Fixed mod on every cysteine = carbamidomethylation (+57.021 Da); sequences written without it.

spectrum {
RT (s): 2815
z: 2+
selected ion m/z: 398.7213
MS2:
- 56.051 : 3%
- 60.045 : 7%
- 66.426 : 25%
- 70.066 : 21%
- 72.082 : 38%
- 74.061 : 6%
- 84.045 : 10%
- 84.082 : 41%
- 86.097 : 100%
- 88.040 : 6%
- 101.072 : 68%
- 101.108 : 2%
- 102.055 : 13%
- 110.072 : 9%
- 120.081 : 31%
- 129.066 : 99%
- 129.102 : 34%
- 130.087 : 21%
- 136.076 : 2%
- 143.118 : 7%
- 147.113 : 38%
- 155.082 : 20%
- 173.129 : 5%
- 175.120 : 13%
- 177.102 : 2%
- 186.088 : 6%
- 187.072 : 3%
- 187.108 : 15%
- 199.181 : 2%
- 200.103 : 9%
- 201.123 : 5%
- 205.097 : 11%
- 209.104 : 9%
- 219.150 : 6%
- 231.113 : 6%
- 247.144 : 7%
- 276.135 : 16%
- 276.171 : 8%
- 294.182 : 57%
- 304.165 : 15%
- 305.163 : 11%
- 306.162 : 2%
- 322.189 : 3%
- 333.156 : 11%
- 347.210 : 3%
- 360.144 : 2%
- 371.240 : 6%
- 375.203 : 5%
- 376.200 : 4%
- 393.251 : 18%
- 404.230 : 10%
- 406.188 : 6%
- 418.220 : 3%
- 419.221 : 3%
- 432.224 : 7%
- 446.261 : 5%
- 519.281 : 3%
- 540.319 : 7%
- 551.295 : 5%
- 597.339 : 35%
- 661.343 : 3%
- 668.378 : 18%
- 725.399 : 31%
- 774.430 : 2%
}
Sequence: AGAGFVFK
Chance of being right: 99%
Elemental formula: C39H57N9O9 | Error: +0.2 ppm | Intensity explained: 63% | Backbone bonds with an ion: 7 of 7 | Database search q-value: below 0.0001 | Species: Paracoccus denitrificans | Measured neutral mass: 795.428 Da | Order not fixed by the main ion series: none
Marked peaks: 72.082 = V immonium; 84.082 = K-NH3 immonium; 101.072 = a2; 101.108 = K immonium; 120.081 = F immonium; 129.066 = b2; 129.102 = y1-H2O; 130.087 = y1-NH3; 147.113 = y1; 177.102 = internal GF-CO; 186.088 = internal GAG; 200.103 = b3; 205.097 = internal GF; 219.150 = internal FV-CO; 247.144 = internal FV; 276.135 = internal AGF; 276.171 = y2-H2O; 294.182 = y2; 304.165 = internal GFV; 333.156 = internal GAGF; 375.203 = internal AGFV; 393.251 = y3; 540.319 = y4; 597.339 = y5; 668.378 = y6; 725.399 = y7

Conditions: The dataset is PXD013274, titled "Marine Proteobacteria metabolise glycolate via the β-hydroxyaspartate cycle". The sample material stems from Paracoccus denitrificans PD1222. Digested with trypsin. Spectrometer: Q Exactive.